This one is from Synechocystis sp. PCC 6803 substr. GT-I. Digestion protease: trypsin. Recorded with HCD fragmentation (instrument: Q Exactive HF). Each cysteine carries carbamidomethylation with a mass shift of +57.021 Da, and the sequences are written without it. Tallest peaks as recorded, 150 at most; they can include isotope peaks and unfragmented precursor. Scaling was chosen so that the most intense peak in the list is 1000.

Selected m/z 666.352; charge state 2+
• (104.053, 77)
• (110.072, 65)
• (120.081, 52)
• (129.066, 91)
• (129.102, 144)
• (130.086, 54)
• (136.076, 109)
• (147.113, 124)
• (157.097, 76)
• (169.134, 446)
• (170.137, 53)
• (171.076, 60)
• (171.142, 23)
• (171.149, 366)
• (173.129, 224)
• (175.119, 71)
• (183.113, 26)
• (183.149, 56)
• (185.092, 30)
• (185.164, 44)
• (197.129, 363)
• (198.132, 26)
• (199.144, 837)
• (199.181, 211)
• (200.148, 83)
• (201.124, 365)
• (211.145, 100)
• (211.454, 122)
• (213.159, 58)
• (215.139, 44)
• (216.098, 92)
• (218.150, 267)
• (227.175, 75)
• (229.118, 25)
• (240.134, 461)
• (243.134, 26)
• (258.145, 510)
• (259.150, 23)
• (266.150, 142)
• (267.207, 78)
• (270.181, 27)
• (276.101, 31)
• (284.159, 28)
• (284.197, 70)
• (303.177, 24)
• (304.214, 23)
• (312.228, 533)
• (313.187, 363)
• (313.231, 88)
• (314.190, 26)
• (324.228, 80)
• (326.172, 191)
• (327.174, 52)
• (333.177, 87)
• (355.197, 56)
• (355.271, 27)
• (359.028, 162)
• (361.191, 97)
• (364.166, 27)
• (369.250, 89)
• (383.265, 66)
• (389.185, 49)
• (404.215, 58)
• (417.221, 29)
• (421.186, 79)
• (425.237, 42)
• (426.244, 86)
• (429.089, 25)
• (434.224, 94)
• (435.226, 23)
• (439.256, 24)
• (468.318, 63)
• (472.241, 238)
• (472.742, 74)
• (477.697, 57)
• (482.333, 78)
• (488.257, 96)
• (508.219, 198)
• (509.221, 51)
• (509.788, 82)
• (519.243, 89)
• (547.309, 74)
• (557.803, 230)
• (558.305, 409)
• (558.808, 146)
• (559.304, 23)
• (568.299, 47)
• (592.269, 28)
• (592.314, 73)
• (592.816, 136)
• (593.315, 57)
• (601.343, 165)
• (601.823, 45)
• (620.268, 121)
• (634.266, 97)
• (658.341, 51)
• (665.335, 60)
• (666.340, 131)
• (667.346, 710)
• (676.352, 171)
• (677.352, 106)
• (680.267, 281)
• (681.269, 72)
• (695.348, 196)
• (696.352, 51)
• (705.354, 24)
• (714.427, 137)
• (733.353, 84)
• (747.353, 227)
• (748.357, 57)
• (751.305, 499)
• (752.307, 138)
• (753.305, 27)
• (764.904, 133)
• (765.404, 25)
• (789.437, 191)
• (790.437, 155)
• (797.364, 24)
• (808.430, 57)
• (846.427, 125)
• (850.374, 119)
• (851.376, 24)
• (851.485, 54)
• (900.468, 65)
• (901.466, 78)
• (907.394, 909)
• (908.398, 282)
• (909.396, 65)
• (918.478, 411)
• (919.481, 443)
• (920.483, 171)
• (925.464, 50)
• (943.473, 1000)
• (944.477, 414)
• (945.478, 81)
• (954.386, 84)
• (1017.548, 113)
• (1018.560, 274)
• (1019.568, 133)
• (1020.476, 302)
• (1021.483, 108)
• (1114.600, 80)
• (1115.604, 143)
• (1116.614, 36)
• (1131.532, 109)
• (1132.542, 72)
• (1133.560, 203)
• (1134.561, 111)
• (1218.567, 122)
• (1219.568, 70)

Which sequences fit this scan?
VVLIGVAGDSGCGK [99%]

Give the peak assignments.
147.113 y1
364.166 y3
421.186 y4
508.219 y5
680.267 y7
751.305 y8
850.374 y9
907.394 y10
1020.476 y11
1133.560 y12
199.144 b2
312.228 b3
482.333 b5
129.102 y1-H2O
130.086 y1-NH3
171.149 a2
270.181 IGV internal
284.197 LIG internal
383.265 VLIG internal
200.148 b2 iso1
313.231 b3 iso1
509.221 y5 iso1
681.269 y7 iso1
752.307 y8 iso1
753.305 y8 iso2
851.376 y9 iso1
908.398 y10 iso1
909.396 y10 iso2
1021.483 y11 iso1
1134.561 y12 iso1

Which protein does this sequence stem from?
Phosphoribulokinase (prk, P37101), residues 8 to 21.